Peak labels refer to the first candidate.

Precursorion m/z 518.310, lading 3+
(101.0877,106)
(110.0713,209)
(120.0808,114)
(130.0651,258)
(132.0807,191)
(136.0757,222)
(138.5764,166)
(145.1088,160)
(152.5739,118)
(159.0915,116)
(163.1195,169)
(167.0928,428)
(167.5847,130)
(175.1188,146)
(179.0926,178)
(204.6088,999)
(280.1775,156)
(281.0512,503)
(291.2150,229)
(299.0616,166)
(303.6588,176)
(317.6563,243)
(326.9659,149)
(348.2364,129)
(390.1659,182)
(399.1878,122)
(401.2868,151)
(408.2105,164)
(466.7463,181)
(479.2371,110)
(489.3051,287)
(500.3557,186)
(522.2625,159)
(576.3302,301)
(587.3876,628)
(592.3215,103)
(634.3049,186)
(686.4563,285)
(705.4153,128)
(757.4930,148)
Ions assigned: 291.2150 -> y1 +K[+144.1021], 348.2364 -> y2 +G, 576.3302 -> y4 +PM, 479.2371 -> b3 +[+144.1021]-GYN, 592.3215 -> b4 +L, 489.3051 -> b6++ +LK[+144.1021], 136.0757 -> immonium Y, 145.1088 -> cleaved tag
Possible sequences:
1. [+144.1021]-GYNLLK[+144.1021]PMGK[+144.1021]	very high
Modifications: an iTRAQ 4-plex tag on the N-terminus, an iTRAQ 4-plex tag on K6 and an iTRAQ 4-plex tag on K10
Elemental formula: C63[13C]9H121N16[15N]3O16S
Share of listed intensity explained: 18%
Bond coverage: 5 of 9
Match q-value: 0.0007
Organism: Homo sapiens
Neutral mass: 1551.908 Da
Residues whose order the peaks leave open: G1-N3, L5-K6, P7-M8

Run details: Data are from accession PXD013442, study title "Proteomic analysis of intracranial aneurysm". The origin of the sample is Homo sapiens. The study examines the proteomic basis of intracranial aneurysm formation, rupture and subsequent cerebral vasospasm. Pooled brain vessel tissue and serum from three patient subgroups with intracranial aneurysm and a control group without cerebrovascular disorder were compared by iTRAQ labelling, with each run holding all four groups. The sample: material: brain vessel tissue; groups in itraq mix: control and three intracranial aneurysm subgroups (pooled). Digestion protease: trypsin. The spectra come from LTQ Orbitrap, and fragmentation was by HCD.